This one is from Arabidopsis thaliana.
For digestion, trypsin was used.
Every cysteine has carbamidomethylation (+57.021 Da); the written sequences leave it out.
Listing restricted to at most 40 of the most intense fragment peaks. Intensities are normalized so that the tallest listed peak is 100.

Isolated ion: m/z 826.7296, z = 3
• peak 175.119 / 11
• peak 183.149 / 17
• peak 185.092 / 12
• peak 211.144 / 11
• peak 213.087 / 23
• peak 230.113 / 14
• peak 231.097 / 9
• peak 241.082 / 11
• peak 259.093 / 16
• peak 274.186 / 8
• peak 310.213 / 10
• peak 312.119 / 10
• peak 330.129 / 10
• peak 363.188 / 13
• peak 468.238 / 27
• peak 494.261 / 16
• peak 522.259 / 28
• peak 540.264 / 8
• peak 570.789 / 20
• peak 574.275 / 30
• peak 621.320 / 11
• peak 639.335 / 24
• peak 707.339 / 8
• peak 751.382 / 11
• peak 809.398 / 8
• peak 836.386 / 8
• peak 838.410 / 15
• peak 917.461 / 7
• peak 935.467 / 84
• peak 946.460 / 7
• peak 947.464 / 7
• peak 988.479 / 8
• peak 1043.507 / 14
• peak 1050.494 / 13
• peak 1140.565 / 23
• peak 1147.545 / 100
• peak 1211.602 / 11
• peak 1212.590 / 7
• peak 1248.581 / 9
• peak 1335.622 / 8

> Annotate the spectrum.
internal-PI-CO (183.149), internal-PS (185.092), internal-PI (211.144), internal-PD (213.087), internal-TQ (230.113), a2 (231.097), b2-H2O (241.082), b2 (259.093), internal-PIV (310.213), b3-H2O (312.119), b3 (330.129), y3 (363.188), y9++ (468.238), b5-H2O (522.259), b5 (540.264), y11++ (574.275), b6-H2O (621.320), b6 (639.335), y7 (751.382), y8 (838.410), y9-H2O (917.461), y9 (935.467), y10 (1050.494), y11 (1147.545), y12 (1248.581), y13 (1335.622)

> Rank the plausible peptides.
EEAPIVTQTSSSTPDPSSSTLSEK [firm]

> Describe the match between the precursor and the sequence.
Against the calculated m/z of 826.7292, the error is +0.5 ppm.

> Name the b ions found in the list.
b2, b3, b5 and b6.